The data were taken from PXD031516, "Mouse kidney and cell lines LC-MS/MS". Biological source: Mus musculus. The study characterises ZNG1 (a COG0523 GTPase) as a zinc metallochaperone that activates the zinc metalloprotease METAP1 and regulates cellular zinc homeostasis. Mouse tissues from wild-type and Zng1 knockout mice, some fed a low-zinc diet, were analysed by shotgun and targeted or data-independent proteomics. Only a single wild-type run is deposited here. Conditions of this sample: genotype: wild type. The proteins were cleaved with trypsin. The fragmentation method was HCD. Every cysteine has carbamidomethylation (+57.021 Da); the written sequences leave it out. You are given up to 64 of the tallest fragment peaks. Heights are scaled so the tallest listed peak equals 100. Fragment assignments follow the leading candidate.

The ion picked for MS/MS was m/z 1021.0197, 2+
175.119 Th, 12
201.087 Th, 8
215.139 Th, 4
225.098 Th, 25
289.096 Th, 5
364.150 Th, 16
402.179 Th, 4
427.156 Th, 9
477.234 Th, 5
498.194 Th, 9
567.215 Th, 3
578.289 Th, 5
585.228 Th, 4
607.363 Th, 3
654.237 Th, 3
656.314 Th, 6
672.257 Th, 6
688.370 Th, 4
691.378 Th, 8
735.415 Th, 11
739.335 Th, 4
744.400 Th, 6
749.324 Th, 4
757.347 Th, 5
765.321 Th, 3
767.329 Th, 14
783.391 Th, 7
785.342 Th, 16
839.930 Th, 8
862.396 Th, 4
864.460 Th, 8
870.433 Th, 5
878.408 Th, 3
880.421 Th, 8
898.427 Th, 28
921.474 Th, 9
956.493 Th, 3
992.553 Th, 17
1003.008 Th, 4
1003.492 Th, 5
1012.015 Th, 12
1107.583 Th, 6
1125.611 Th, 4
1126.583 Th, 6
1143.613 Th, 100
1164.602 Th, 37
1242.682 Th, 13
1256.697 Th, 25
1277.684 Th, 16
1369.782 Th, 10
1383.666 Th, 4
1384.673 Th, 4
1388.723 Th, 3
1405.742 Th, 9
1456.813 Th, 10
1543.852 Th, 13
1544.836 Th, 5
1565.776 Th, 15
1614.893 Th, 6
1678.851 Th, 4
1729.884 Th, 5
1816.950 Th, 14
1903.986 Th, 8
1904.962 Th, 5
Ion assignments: y10 at 1143.61, b9 at 898.43, b2 at 225.10, y11 at 1256.70, b8 at 785.34, b8-H2O at 767.33, y17 at 1816.95, y14 at 1543.85, y1 at 175.12, precursor-H2O²⁺ at 1012.02, y13 at 1456.81, y12 at 1369.78, b4 at 427.16, b5 at 498.19, b9-H2O at 880.42, y18 at 1903.99, y6 at 691.38, b16²⁺ at 839.93, y15 at 1614.89, y10-NH3 at 1126.58, b7 at 672.26, y16 at 1729.88, y5 at 578.29, a8 at 757.35, a9 at 870.43, b6 at 585.23, y10-H2O at 1125.61, b16 at 1678.85, b6-H2O at 567.22
Best candidate: HSSDASSLLPQNILSQTSR (prob. 99%)
Modified residues: none; Chemical formula: C84H141N27O32; Precursor error: +0.6 ppm; Backbone bonds with an ion: 13 of 18; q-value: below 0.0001; Protein: WW domain-containing adapter protein with coiled-coil (Wac, Q924H7); Protein positions: 208-226; Measured neutral mass: 2040.025 Da; Residues whose order the peaks leave open: P10-I13, S15-Q16, T17-S18
Looks chimeric with: AEYLCQIGDKEGALTAFR, 2+, precursor 1021.51. Ions: b2 at 201.09, b3 at 364.15, b4 at 477.23, y7 at 735.42, b6 at 765.32, y8 at 864.46, b7 at 878.41, y9 at 992.55, y10 at 1107.58, y11 at 1164.60, y12 at 1277.68, y13 at 1405.74, y14 at 1565.78